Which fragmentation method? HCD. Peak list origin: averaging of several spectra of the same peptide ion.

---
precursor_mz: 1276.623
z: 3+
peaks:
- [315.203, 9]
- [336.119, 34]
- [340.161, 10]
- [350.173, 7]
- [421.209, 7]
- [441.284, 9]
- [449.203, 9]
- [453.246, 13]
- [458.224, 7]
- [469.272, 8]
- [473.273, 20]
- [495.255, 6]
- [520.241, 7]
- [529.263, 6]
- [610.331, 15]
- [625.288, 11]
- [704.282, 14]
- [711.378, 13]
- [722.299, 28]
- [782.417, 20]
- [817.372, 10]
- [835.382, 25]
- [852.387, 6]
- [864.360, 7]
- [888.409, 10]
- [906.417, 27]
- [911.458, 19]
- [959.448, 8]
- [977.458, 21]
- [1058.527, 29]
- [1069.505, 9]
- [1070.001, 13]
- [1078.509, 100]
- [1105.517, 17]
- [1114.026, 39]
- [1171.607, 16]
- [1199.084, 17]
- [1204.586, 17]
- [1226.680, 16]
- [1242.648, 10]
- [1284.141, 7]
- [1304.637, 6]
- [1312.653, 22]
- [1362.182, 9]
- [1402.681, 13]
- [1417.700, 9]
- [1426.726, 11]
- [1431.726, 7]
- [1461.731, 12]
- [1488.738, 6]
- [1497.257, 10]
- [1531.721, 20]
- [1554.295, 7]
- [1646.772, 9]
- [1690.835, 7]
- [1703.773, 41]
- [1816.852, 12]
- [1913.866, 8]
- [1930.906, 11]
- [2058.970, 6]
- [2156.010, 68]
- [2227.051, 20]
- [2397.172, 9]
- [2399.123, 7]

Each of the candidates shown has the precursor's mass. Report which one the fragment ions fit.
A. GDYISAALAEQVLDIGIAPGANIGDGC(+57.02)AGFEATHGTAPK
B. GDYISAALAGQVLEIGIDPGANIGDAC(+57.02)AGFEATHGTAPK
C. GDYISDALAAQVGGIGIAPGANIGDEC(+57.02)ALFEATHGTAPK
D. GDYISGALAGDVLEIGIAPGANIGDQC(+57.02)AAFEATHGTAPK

Option C, GDYISDALAAQVGGIGIAPGANIGDEC(+57.02)ALFEATHGTAPK.

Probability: 99%
Annotated peaks:
mz,ion
1078.509,y_21++
2156.010,y_21
1703.773,y_16
1114.026,y_22++
336.119,b_3
1058.527,y_10
722.299,b_7
906.417,b_9
835.382,b_8
1312.653,y_27++
977.458,b_10
473.273,y_5
2227.051,y_22
1531.721,y_14
782.417,y_8
911.458,y_9
1204.586,b_12
1199.084,y_24++
1105.517,b_11
1171.607,y_11
610.331,y_6
704.282,b_7-H2O
711.378,y_7
453.246,internal PGANI
1402.681,y_13
1070.001,y_21-NH3++
1461.731,y_30++
1816.852,y_17
1930.906,y_18
1242.648,y_12
340.161,internal PGAN
817.372,b_8-H2O
1497.257,y_31++
888.409,b_9-H2O
1362.182,y_28++
1417.700,y_29-NH3++
315.203,y_3
449.203,b_4
2397.172,y_24
1069.505,y_21-H2O++
1913.866,y_18-NH3
959.448,b_10-H2O
1431.726,b_15
1284.141,y_26++
421.209,a_4
2058.970,y_20
1488.738,b_16
852.387,y_16++